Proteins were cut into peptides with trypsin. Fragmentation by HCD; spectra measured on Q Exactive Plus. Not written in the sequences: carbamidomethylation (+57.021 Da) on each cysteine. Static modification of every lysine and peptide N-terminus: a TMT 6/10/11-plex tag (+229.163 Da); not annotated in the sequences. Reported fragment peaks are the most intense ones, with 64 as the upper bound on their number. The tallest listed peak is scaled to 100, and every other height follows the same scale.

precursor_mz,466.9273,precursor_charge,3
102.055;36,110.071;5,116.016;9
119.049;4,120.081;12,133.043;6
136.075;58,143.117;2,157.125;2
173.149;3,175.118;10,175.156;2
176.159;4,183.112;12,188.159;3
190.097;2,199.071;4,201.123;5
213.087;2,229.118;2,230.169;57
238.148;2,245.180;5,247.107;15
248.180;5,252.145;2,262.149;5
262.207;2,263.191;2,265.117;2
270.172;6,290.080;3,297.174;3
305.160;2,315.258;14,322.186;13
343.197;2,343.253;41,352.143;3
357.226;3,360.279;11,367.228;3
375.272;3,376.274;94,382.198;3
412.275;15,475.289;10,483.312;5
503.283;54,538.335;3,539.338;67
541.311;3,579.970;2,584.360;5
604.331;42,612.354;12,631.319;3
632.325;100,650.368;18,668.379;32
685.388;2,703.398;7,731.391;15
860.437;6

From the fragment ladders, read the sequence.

Converting the precursor at m/z 466.9273 (3+) to neutral mass gives 1397.760 Da.

We read the y series from the C-terminus, starting from water plus a proton (19.018):
y1 376.274: +357.256 = K(+229.16)
y2 539.338: +163.064 = Y
y3 668.379: +129.041 = E
Step from the final y ion to the whole peptide (MH+): 730.39 = unidentified residues

b series, read from the N-terminus, starting from a proton (1.007):
b1 343.253: +342.246 = L/I with the terminal +229.16
b2 503.283: +160.030 = C(+57.02)
b3 632.325: +129.042 = E
b4 731.391: +99.066 = V
b5 860.437: +129.046 = E
From the end of the b ladder to the whole peptide (MH+, less water): 520.32 = maybe K(+229.16) + Y; order not shown

Record: peptide ICEVEYK, matched; mass 1397.763 Da, calculated. The masses do not tell L from I, so that choice is not read from the ladders.

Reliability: 99%
Peaks accounted for:
m/z 102.055: imm E
m/z 133.043: imm C(cam)
m/z 136.075: imm Y
m/z 201.123: internal EV-28
m/z 229.118: internal EV
m/z 230.169: tag ion
m/z 270.172: y2^2
m/z 290.080: internal CE
m/z 315.258: a1
m/z 343.253: b1
m/z 376.274: y1
m/z 475.289: a2
m/z 503.283: b2
m/z 539.338: y2
m/z 604.331: a3
m/z 632.325: b3
m/z 650.368: y3-18
m/z 668.379: y3
m/z 703.398: a4
m/z 731.391: b4
m/z 860.437: b5